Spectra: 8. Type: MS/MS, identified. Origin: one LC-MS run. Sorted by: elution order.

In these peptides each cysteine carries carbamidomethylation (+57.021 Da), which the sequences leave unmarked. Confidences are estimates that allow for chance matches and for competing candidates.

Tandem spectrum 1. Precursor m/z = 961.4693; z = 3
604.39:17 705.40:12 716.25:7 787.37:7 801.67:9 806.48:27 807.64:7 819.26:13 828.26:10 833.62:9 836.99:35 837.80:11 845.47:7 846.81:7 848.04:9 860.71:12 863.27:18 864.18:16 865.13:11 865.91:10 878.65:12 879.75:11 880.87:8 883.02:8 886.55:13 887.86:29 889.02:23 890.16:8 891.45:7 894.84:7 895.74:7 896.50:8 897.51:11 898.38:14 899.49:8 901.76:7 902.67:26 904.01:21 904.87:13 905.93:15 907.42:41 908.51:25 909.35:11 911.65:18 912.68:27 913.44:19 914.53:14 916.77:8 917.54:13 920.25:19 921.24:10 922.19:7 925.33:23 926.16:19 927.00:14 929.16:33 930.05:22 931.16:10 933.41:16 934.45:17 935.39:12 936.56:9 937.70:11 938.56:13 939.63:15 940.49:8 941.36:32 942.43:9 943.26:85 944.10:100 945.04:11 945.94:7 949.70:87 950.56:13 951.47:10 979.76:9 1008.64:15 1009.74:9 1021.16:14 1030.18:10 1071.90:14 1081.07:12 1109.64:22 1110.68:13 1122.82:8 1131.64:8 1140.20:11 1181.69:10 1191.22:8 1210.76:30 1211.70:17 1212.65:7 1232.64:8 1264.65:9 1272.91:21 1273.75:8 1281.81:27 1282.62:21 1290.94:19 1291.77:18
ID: AAPGHTTTTTTTTSTGNATTTTTTTTVGAR
P(correct): 0.90
Peak identities:
907.42: y9
836.99: b18^2
929.16: b20-H2O^2
1210.76: y12
806.48: y8
1281.81: y13
908.51: y9 13C
1109.64: y11
1282.62: y13 13C
1290.94: b27^2
1211.70: y12 13C
604.39: y6
1008.64: y10
939.63: b10
1110.68: y11 13C
705.40: y7
1140.20: b24^2
1009.74: y10 13C
801.67: b17^2
940.49: b10 13C
807.64: y8 13C

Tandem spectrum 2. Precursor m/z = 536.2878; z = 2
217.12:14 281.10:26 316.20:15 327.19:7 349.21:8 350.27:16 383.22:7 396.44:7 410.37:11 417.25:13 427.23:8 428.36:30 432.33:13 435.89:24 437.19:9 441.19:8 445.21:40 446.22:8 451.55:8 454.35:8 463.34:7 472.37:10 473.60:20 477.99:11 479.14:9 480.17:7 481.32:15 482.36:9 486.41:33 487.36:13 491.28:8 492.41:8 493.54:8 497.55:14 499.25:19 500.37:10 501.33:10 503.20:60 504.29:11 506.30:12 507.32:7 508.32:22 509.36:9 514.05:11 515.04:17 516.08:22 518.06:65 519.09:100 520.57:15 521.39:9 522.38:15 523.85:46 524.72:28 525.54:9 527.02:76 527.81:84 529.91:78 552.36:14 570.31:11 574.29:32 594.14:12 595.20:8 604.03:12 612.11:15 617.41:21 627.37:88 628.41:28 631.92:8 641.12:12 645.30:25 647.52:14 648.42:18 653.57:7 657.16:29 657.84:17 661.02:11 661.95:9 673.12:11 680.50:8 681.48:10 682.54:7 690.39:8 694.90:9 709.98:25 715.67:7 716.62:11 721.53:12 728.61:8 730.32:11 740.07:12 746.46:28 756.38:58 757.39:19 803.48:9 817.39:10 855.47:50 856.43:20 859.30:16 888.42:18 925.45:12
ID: TDVEPIQAAK
P(correct): 0.99
Peak identities:
627.37: y6
527.02: parent-H2O^2
756.38: y7
855.47: y8
445.21: b4
428.36: y8^2
628.41: y6 13C
856.43: y8 13C
757.39: y7 13C
316.20: b3
217.12: b2
417.25: y4
925.45: b9
427.23: b4-H2O
446.22: b4 13C

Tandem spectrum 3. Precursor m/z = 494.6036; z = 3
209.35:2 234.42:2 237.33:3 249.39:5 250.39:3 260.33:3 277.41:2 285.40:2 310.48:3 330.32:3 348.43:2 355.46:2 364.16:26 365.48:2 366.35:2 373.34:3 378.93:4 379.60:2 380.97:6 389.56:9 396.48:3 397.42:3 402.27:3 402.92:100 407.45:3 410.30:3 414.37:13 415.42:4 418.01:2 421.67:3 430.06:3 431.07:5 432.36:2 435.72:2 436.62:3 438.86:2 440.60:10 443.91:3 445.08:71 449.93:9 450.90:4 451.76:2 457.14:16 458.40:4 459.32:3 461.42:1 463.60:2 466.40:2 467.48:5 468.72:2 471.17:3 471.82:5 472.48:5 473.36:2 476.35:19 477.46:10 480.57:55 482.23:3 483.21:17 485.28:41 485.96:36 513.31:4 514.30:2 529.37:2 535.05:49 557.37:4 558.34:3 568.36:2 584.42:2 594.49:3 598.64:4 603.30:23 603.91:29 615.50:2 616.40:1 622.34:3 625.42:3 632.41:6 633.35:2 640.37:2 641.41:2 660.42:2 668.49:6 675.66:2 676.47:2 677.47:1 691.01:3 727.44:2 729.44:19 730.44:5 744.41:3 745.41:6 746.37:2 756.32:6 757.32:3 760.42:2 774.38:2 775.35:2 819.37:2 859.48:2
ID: YLHVAGDNLPARR
P(correct): 0.99
Peak identities:
402.92: y11^3
535.05: y10^2
485.28: y9^2
364.16: y6^2
603.30: y11^2
476.35: y9-H2O^2
483.21: b9-H2O^2
414.37: b3
440.60: y12^3 or y8-H2O^2
449.93: y8^2
756.32: b7
513.31: b4
415.42: b3 13C
402.27: y3
757.32: b7 13C
584.42: b5
514.30: b4 13C

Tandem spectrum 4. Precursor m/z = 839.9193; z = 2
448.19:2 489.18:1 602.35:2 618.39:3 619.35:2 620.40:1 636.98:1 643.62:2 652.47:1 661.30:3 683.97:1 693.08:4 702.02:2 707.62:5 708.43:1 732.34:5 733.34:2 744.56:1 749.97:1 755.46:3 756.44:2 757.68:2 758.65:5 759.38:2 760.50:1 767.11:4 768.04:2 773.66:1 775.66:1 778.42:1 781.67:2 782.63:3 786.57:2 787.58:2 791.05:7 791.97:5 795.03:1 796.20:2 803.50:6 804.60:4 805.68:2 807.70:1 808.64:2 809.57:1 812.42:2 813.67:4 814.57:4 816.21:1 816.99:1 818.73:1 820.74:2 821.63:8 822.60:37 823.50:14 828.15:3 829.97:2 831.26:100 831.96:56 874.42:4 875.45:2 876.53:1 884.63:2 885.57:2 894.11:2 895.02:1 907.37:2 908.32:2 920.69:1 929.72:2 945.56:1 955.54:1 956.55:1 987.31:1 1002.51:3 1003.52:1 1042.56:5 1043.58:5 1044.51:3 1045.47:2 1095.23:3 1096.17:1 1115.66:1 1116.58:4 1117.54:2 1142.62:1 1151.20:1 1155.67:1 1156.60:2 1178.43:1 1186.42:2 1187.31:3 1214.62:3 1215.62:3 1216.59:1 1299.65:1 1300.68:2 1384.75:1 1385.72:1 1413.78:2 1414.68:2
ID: QHNGSISAEHGIGLMK
P(correct): 0.99
Peak identities:
831.26: parent-H2O^2
1043.58: b10-H2O
1042.56: y10
755.46: y7
1214.62: b12-NH3
618.39: y6
907.37: b9-NH3
884.63: y8
448.19: y4
1413.78: y14
1414.68: y14 13C
756.44: y7 13C
908.32: b9-NH3 13C

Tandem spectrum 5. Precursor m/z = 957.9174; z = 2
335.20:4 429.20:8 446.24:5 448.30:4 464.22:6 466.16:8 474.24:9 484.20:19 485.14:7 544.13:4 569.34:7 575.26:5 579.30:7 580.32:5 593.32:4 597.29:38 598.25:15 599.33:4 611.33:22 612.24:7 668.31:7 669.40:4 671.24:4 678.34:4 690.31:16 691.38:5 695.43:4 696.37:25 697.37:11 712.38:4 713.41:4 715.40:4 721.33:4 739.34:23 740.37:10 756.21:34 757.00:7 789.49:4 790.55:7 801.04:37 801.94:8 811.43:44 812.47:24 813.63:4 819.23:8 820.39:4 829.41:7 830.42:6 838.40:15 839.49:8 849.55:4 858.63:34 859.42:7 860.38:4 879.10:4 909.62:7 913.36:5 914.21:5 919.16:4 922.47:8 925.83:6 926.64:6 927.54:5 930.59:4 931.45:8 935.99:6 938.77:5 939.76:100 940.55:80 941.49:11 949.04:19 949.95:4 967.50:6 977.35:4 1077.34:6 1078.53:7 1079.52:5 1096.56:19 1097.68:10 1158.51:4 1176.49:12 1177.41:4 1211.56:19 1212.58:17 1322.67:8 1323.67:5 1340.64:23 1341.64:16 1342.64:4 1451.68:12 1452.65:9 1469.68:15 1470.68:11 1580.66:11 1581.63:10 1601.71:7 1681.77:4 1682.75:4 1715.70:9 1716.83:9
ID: AQDMEEDEEVKFETSK
P(correct): 0.99
Peak identities:
597.29: y10-H2O^2
801.04: y13^2
858.63: y14^2
1340.64: y11
739.34: y6
611.33: y5
1211.56: y10
484.20: y8^2
1096.56: y9
949.04: parent-H2O^2
1212.58: y10 13C
1341.64: y11 13C
838.40: y7
1469.68: y12
1451.68: b12 or y12-H2O
1176.49: b10
1470.68: y12 13C
1580.66: b13
1097.68: y9 13C
1581.63: b13 13C
740.37: y6 13C
1716.83: y14 13C
1715.70: y14
429.20: b4-NH3
819.23: b7
1322.67: y11-H2O
839.49: y7 13C
922.47: y15^2
612.24: y5 13C
1078.53: y9-H2O
464.22: y4
1077.34: b9
967.50: y8
575.26: b5
1177.41: b10 13C
1158.51: b10-H2O
1681.77: b14
335.20: y3
721.33: y6-H2O
593.32: y5-H2O
1682.75: b14 13C

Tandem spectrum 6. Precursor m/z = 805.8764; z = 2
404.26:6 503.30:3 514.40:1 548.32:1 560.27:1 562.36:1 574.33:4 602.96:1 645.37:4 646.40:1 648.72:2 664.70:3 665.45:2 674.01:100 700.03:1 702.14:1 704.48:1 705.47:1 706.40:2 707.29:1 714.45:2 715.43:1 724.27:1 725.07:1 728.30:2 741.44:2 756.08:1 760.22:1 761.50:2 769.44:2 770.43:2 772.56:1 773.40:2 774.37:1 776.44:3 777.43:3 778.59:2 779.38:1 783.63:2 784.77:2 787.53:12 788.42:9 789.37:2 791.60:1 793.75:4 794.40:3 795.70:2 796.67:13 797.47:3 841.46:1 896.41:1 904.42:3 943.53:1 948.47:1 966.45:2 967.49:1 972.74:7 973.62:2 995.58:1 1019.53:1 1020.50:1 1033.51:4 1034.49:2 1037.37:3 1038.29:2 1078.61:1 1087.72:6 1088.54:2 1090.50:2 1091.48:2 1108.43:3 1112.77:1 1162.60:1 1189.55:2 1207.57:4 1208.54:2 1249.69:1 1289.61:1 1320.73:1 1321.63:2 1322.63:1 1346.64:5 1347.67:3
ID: YTPSEEQMAAVSAAR
P(correct): 0.99
Peak identities:
674.01: y13^2
796.67: parent-H2O^2
404.26: y4
1346.64: y13
1207.57: b11
574.33: y6
645.37: y7
1033.51: y10
776.44: y8
904.42: y9
1037.37: b9
503.30: y5
1108.43: b10
1208.54: b11 13C
966.45: b8
1034.49: y10 13C
1038.29: b9 13C
967.49: b8 13C
646.40: y7 13C

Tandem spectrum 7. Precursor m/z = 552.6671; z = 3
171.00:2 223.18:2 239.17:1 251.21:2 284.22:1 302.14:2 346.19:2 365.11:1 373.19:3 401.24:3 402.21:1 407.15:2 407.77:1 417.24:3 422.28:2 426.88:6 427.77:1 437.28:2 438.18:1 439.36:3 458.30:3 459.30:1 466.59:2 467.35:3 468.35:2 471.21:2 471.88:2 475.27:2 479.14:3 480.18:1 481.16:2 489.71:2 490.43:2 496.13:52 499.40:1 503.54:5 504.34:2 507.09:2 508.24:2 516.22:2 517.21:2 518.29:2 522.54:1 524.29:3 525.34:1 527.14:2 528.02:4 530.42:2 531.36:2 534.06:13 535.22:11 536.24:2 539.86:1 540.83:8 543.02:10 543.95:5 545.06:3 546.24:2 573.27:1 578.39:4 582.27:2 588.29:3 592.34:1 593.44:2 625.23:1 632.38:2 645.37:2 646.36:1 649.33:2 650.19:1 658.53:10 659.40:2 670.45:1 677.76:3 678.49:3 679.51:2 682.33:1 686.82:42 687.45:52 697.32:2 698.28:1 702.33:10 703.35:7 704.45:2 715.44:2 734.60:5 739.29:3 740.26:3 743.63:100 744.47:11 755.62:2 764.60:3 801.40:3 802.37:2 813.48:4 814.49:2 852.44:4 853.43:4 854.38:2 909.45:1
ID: GLLGCTIKPKLGLSAK
P(correct): 0.99
Peak identities:
743.63: y14^2
496.13: y14^3
686.82: y13^2
534.06: y15^3
658.53: y12^2
578.39: y11^2
813.48: y8
588.29: y6
715.44: b7
475.27: y5
814.49: y8 13C

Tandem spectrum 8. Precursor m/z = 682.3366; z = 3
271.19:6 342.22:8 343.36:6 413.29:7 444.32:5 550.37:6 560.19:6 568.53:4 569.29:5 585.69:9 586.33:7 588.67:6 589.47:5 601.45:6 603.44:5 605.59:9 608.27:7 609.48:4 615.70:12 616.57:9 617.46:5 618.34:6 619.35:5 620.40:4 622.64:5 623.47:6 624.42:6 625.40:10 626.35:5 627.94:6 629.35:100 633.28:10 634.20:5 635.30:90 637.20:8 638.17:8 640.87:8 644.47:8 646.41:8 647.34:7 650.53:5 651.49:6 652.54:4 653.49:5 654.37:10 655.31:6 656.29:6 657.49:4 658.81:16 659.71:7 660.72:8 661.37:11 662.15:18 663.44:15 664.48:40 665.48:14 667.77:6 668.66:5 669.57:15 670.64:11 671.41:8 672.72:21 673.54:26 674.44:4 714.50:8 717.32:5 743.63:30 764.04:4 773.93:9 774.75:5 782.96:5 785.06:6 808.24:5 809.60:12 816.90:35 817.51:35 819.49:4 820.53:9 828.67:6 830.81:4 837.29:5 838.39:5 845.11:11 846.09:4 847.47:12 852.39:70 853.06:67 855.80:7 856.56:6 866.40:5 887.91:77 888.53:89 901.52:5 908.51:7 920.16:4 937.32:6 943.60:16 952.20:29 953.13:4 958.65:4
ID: AAQAAM[+15.9949]ESVAEAVEEAKPAR
P(correct): 0.99
Peak identities:
635.30: y12^2 or y18^3
887.91: y17^2
852.39: y16^2 or b17^2
816.90: y15^2
743.63: y14^2 or b15-H2O^2
952.20: y18^2
658.81: y19^3
654.37: y6-NH3
585.69: y11^2
342.22: b4
413.29: b5
271.19: b3
560.19: b6

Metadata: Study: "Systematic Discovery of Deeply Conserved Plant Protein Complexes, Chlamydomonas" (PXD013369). The sample was taken from Chlamydomonas reinhardtii. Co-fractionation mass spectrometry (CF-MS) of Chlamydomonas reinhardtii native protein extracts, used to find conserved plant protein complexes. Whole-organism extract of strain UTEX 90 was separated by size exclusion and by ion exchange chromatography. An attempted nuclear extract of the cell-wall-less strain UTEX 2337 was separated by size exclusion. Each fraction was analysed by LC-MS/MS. Sample conditions: run type: fraction series; material: whole cells; fraction: 50. Digestion of the proteins employed trypsin. Fragmented by CID. Fragment m/z values are accurate only to about 0.5.